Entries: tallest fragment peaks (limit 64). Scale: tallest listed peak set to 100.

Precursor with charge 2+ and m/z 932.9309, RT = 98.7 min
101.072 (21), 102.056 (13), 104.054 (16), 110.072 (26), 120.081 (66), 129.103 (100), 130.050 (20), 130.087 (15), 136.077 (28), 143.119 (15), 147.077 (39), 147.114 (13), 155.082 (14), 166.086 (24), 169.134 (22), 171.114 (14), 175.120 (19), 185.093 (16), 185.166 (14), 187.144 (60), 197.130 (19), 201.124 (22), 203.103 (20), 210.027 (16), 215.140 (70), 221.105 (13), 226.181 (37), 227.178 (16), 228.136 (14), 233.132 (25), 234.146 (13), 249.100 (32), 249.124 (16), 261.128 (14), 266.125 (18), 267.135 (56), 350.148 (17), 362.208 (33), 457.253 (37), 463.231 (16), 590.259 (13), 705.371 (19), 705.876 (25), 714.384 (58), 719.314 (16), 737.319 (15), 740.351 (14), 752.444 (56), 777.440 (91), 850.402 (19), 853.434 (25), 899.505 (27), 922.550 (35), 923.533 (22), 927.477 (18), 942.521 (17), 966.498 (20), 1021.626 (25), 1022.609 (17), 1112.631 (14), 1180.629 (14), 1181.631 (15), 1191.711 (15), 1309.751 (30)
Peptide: TLFMDEISTGLDSSTTF, fairly confident, 90%
Formula: C81H125N17O31S | Monoisotopic mass: 1863.8448 Da | Observed mass: 1863.847 Da
Peak labels:
mz,ion
102.056,imm E
104.054,imm M
120.081,imm F
166.086,y1
187.144,a2
197.130,b2-H2O
215.140,b2
249.124,y2-H2O
267.135,y2
362.208,b3
590.259,b5-H2O
719.314,b6-H2O
737.319,b6
850.402,b7

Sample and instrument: The sample comes from Marchantia polymorpha. The study sets up miniTurbo-based proximity biotin labelling in the liverwort Marchantia polymorpha, using the plasma membrane SNARE proteins MpSYP12A and MpSYP13B as baits. Streptavidin pulldowns are compared with a Myc co-immunoprecipitation approach to identify candidate interactors of each SNARE. Digestion protease: trypsin. Instrument: Q Exactive, HCD.